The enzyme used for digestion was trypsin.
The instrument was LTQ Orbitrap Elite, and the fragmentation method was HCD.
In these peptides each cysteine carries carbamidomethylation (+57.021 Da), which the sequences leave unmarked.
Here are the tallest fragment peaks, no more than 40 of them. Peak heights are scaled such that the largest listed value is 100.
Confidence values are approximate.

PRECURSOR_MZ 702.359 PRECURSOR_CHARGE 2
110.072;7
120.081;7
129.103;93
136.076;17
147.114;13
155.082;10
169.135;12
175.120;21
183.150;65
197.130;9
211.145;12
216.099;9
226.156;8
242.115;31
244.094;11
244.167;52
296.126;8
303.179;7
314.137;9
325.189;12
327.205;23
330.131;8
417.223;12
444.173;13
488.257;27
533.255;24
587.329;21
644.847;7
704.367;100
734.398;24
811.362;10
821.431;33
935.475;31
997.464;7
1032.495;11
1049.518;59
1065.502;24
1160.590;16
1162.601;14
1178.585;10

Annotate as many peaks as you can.
| m/z | ion |
|---|---|
| 120.081 | imm. F |
| 175.120 | y1 |
| 242.115 | b3 |
| 303.179 | y2 |
| 325.189 | internal PIN |
| 417.223 | y3 |
| 488.257 | y4 |
| 587.329 | y5 |
| 734.398 | y6 |
| 821.431 | y7 |
| 935.475 | y8 |
| 1032.495 | y9-17 |
| 1049.518 | y9 |
| 1162.601 | y10 |

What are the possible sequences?
SGPINNSFVANQR (99%)

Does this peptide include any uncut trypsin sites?
None were missed.